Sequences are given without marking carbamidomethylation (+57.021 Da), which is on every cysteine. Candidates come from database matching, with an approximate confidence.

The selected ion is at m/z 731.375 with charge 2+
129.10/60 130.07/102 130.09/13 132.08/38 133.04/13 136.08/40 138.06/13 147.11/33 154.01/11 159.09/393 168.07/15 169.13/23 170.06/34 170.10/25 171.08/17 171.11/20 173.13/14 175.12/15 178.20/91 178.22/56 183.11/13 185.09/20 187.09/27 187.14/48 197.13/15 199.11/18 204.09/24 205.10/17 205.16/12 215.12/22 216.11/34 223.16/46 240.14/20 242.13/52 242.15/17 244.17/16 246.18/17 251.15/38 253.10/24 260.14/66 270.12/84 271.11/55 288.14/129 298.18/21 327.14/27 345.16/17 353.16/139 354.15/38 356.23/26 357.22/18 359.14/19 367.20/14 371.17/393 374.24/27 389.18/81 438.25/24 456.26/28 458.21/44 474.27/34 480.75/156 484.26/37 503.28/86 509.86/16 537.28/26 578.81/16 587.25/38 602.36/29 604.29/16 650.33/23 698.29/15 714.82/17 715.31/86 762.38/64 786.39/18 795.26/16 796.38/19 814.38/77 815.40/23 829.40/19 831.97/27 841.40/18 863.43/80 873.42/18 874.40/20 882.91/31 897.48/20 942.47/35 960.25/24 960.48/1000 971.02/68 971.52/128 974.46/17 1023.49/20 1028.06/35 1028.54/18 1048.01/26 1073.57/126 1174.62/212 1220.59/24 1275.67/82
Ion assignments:
ion	m/z
y1-H2O	129.10
y1-NH3	130.09
immonium C(cam)	133.04
y1	147.11
immonium W	159.09
internal-PT-CO	171.11
internal-PT	199.11
y2	246.18
a2	260.14
b2-H2O	270.12
b2	288.14
y3-NH3	357.22
internal-PTC	359.14
b3-H2O	371.17
y3	374.24
b3	389.18
internal-PTCV	458.21
y8^2+	480.75
b4-H2O	484.26
y4	503.28
internal-PTCVE	587.25
y5	602.36
internal-PTCVEQ	715.31
y6	762.38
y7	863.43
y8-H2O	942.47
y8	960.48
y9	1073.57
y10	1174.62
y11	1275.67
Proposed sequence: WTTLPTCVEQVK (prob. 0.99)
Elemental formula: C65H104N16O20S; Share of listed intensity explained: 62%; Bonds covered: 11 of 11; Protein: Complement factor H related 5 (CFHR2, F7AIJ9); Protein's organism: Macaca mulatta; Order not fixed by the main ion series: none

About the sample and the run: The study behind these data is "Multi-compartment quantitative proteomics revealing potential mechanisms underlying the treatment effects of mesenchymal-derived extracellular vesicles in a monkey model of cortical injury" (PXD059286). The sample was taken from Macaca mulatta. Sample details: material: depleted plasma; health: cortical injury of primary motor cortex; time: 14 days after injury (before second infusion). Enzyme: trypsin. The mass spectrometer used was Orbitrap Fusion Lumos, with HCD as the fragmentation method.